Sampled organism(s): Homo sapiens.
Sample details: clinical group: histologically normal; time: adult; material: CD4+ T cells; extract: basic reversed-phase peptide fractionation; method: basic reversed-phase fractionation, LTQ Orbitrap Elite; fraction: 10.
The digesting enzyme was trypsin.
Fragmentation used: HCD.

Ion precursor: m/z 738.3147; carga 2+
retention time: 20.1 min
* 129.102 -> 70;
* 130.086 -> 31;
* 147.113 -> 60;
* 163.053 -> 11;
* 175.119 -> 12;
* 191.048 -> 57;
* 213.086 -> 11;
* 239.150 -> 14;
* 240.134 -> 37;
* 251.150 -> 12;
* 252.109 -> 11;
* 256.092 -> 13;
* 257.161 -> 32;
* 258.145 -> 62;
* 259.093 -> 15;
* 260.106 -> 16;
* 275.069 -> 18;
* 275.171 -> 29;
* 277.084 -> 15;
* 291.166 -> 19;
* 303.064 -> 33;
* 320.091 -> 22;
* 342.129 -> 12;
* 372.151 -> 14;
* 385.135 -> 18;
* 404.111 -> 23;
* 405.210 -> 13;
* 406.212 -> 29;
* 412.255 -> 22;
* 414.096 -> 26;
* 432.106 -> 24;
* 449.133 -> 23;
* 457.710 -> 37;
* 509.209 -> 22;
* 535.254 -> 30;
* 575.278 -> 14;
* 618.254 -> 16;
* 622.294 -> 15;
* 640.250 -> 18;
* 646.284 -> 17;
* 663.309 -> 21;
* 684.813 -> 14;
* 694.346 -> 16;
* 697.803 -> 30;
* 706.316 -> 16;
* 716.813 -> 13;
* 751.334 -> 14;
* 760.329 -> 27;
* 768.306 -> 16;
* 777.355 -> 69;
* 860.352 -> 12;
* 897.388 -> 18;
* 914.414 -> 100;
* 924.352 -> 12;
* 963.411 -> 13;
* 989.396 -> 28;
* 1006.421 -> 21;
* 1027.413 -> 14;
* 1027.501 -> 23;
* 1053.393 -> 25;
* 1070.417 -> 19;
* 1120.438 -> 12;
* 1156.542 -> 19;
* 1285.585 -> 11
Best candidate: (+43.01)-M(+15.99)EELHNQEMQK 99%
Modified residues: carbamylation on the N-terminus and oxidation on M1 | Chemical formula: C58H94N18O23S2 | Matched intensity: 66% | Source protein: Splicing factor, proline- and glutamine-rich (SFPQ, P23246) | Protein positions: 549-559 | Protein's organism: Homo sapiens
Annotated peaks: {"147.113": "y1", "275.171": "y2", "406.212": "y3", "535.254": "y4", "663.309": "y5", "777.355": "y6", "914.414": "y7", "457.710": "y7^2", "1027.501": "y8", "1156.542": "y9", "1285.585": "y10", "191.048": "b1", "320.091": "b2", "449.133": "b3", "1070.417": "b8", "129.102": "y1-H2O", "130.086": "y1-NH3", "257.161": "y2-H2O", "258.145": "y2-NH3", "646.284": "y5-NH3", "760.329": "y6-NH3", "897.388": "y7-NH3", "256.092": "b2-CH4SO", "385.135": "b3-CH4SO", "924.352": "b7-NH3", "1006.421": "b8-CH4SO", "1053.393": "b8-NH3", "163.053": "a1", "706.316": "p-CH4SO^2", "251.150": "LH internal", "252.109": "HN internal", "259.093": "EE internal", "260.106": "MQ internal", "372.151": "NQE internal", "509.209": "HNQE internal"}